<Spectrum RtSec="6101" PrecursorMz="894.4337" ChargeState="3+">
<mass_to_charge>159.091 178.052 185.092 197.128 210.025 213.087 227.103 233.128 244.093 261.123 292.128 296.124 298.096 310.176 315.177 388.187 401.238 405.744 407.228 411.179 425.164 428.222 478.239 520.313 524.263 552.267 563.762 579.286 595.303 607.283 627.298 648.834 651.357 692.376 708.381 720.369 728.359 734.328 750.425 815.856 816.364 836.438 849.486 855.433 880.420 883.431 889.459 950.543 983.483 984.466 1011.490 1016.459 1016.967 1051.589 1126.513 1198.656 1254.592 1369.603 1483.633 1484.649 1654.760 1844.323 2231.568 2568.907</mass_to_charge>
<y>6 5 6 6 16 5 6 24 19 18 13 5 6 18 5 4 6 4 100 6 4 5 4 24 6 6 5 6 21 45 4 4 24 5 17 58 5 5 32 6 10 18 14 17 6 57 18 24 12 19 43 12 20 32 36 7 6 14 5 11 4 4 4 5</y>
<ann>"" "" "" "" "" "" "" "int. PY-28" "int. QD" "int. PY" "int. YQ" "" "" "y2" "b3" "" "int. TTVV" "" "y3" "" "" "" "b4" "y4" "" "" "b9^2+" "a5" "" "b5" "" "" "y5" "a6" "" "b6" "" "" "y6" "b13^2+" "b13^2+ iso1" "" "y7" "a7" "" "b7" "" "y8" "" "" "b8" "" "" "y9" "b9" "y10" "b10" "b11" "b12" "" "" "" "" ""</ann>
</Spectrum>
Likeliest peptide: TGRYELYQDQDNFTTVVMLPYK, 0.99
Chemical formula: C121H181N29O38S | Share of listed intensity explained: 70% | Backbone bonds with an ion: 18 of 21 | From protein: Alpha-1-antitrypsin homolog (LOC106608112, A0A1S3SAE4) | Position in protein: 256-277 | Order taken from the database: T1-R3, Y21-K22

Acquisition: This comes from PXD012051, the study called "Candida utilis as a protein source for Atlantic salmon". Source organism: Salmo salar. Conditions of this sample: material: blood plasma. Protease used: trypsin. Run on Q Exactive.